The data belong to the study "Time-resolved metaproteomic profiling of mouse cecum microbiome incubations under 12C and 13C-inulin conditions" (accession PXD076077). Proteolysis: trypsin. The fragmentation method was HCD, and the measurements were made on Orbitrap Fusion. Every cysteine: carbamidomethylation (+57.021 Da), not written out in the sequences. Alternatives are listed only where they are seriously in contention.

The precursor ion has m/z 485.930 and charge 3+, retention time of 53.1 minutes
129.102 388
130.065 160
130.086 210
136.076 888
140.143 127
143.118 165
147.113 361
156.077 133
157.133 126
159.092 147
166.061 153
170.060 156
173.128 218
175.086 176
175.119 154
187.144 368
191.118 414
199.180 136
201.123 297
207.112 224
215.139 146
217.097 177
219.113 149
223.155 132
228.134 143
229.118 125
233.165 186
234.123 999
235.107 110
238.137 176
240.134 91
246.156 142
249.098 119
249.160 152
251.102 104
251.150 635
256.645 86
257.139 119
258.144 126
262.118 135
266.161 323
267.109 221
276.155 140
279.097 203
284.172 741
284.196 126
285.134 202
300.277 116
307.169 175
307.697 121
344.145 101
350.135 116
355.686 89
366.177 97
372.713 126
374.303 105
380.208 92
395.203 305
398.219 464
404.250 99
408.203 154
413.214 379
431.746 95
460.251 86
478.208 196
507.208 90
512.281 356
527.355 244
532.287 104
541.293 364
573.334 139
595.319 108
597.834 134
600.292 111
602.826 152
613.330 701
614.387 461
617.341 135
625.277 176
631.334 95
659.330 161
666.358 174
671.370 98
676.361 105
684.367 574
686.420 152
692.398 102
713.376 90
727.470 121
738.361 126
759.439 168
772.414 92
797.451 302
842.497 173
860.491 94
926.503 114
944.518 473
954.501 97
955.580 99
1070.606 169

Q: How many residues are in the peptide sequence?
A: The peptide has 12 residues.

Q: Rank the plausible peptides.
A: NFLHFLATVEHK [firm, 99%]

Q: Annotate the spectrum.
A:
y1-18: 129.10
y1-17: 130.09
y1: 147.11
y3^2: 207.11
a2: 234.12
y4^2: 256.65
b2: 262.12
y2-18: 266.16
y2: 284.17
y5^2: 307.17
internal-VEH: 366.18
y3-18: 395.20
internal-FLH: 398.22
y3: 413.21
y4: 512.28
y9-18^2: 532.29
y9^2: 541.29
y5-18: 595.32
y10^2: 597.83
y5: 613.33
a5: 631.33
b5: 659.33
y6-18: 666.36
y11^2: 671.37
y6: 684.37
b6: 772.41
y7: 797.45
y8: 944.52

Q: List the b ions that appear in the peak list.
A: b2, b5 and b6.

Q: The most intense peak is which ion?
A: The ion observed at m/z 234.123 is a2. It represents the first 2 residues (NF), charge 1+, minus CO.